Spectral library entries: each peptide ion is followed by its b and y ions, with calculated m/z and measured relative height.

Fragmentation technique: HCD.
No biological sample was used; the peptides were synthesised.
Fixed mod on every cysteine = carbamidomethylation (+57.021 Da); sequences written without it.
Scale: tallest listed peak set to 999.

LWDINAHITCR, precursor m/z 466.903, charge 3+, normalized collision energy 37
175.119 690 y1
300.171 71 b2
335.150 164 y2
343.674 494 y5(2+)
379.192 139 y6(2+)
415.198 80 b3
436.197 807 y3
492.756 121 y8(2+)
549.281 999 y4
550.269 376 y9(2+)
686.340 726 y5
757.377 446 y6
871.420 613 y7
984.504 115 y8
1099.531 130 y9

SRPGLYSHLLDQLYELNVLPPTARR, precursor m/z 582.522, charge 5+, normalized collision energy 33
175.119 83 y1
244.140 47 b2
300.682 49 y5(2+)
341.193 15 b3
349.209 570 y6(2+)
405.751 331 y7(2+)
449.730 154 b8(2+)
455.285 199 y8(2+)
503.305 12 y4
506.272 221 b9(2+)
511.299 24 b5
512.307 713 y9(2+)
562.814 140 b10(2+)
568.849 499 y10(2+)
600.358 72 y5
620.328 533 b11(2+)
629.332 226 b16(3+)
633.370 493 y11(2+)
674.362 26 b6
684.357 999 b12(2+)
697.410 270 y6
714.902 314 y12(2+)
740.899 519 b13(2+)
761.394 40 b7
771.444 35 y13(2+)
810.494 33 y7
822.431 107 b14(2+)
886.952 144 b15(2+)
898.453 60 b8
943.494 13 b16(2+)
1000.515 11 b17(2+)
1011.537 45 b9
1124.621 25 b10
1239.648 32 b11

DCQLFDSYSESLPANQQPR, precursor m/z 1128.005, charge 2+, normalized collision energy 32
175.119 23 y1
272.172 141 y2
276.065 137 b2
400.230 55 y3
404.123 291 b3
517.208 190 b4
528.289 40 y4
642.332 63 y5
664.276 69 b5
713.369 32 y6
779.303 25 b6
810.422 999 y7
866.335 27 b7
923.506 117 y8
1010.538 181 y9
1029.398 25 b8
1116.430 13 b9
1139.580 108 y10
1226.612 255 y11
1389.676 106 y12
1476.708 158 y13
1591.735 179 y14
1738.803 123 y15
1851.887 28 y16

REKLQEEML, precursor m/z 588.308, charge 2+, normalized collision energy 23
132.102 33 y1
263.142 168 y2
286.151 37 b2
328.198 20 b5(2+)
392.185 28 y3
392.719 32 b6(2+)
414.246 40 b3
457.241 386 b7(2+)
521.228 31 y4
522.761 999 b8(2+)
527.330 74 b4
649.286 32 y5
655.389 113 b5
784.431 114 b6
913.474 247 b7
1044.514 33 b8

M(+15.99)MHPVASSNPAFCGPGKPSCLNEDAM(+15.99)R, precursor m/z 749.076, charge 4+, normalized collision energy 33
175.119 262 y1
342.154 47 b6(2+)
393.191 246 y3
416.142 251 b3
486.207 369 b9(2+)
508.218 183 y4
534.734 254 b10(2+)
570.252 176 b11(2+)
612.263 173 b5
637.261 105 y5
668.803 77 y11(2+)
674.966 106 y18(3+)
683.300 315 b6
697.314 60 y12(2+)
745.840 451 y13(2+)
751.304 234 y6
752.312 153 b14(2+)
770.332 68 b7
774.351 644 y14(2+)
854.366 514 y15(2+)
857.364 109 b8
864.388 78 y7
927.900 657 y16(2+)
963.419 136 y17(2+)
971.407 999 b9
1011.945 130 y18(2+)
1139.497 173 b11
1208.503 794 y10

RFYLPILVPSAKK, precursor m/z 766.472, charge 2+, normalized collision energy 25
147.113 201 y1
275.208 141 y2
346.245 49 y3
452.276 109 b7(2+)
501.810 64 b8(2+)
530.330 675 y5
580.324 88 b4
629.398 84 y6
790.461 91 b6
903.545 201 b7
952.619 63 y9
1002.614 999 b8
1186.698 76 b10
1257.735 187 b11
1385.830 108 b12

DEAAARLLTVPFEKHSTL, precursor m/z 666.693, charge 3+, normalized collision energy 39
132.102 214 y1
233.150 262 y2
245.077 999 b2
307.648 101 b6(2+)
316.114 360 b3
364.190 55 b7(2+)
387.151 79 b4
457.241 580 y4
471.256 68 b9(2+)
479.753 318 y8(2+)
585.336 242 y5
614.289 342 b6
714.378 226 y6
727.373 370 b7
840.457 262 b8
861.446 285 y7
941.505 748 b9
958.499 407 y8
1040.573 184 b10

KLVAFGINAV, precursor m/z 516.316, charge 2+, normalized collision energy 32
118.086 567 y1
189.123 529 y2
242.186 85 b2
303.166 182 y3
308.694 44 b6(2+)
341.255 345 b3
365.237 41 b7(2+)
412.292 275 b4
422.258 30 b8(2+)
457.777 153 b9(2+)
559.360 438 b5
616.382 999 b6
620.340 26 y6
729.466 912 b7
843.509 967 b8
914.546 402 b9

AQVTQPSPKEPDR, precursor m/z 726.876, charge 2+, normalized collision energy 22
175.119 130 y1
200.103 242 b2
299.171 170 b3
387.199 233 y3
400.219 179 b4
527.270 66 y9(2+)
528.278 168 b5
577.794 227 y10(2+)
627.328 204 y11(2+)
741.389 107 y6
925.474 999 y8
1066.553 263 b10
1154.580 145 y10
1278.632 110 b12